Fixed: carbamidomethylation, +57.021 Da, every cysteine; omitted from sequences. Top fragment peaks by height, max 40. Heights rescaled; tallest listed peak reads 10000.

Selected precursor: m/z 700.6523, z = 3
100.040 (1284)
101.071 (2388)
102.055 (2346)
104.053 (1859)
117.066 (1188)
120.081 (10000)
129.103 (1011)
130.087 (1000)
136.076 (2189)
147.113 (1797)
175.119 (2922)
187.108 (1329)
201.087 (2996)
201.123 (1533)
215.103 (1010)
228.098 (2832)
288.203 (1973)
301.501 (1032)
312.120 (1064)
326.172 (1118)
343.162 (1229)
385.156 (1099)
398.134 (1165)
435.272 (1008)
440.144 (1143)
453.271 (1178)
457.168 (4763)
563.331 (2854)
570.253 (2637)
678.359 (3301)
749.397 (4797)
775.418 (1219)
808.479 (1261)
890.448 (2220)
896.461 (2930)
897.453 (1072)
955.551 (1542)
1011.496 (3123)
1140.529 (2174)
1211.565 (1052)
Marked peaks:
- b1, 100.040
- Imm-Q, 101.071
- Imm-E, 102.055
- Imm-M, 104.053
- Imm-F, 120.081
- y1, 175.119
- internal AE, 201.087
- b2, 228.098
- y2, 288.203
- internal NDI, 343.162
- y3, 435.272
- b4-NH3, 440.144
- b4, 457.168
- y4, 563.331
- b5, 570.253
- y5, 678.359
- y6, 749.397
- y7, 896.461
- y8, 1011.496
- y9, 1140.529
- y10, 1211.565
First choice: [+42.0106]-GQNDIMSTAEDFADQFLR
Posterior probability: 99%
Mods: acetylation on the N-terminus | Calculated mass: 2098.9266 Da | Intensity explained: 70% | Cleavages seen: 14 of 17 | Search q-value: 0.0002 | Protein match: Surfeit locus protein 4 (SURF4, Q800K9) | Stretches of unproven order: N3-D4, M6-T8

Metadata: Automated in-StageTip (PreOmics iST) lysis, reduction and alkylation at 95 °C, trypsin/LysC digestion; eukaryotic peptides fractionated into 8 high-pH reversed-phase fractions; nanoLC on uPAC micropillar columns, label-free DDA on Q Exactive HF-X. Digestion protease: trypsin. Fragmentation method: HCD.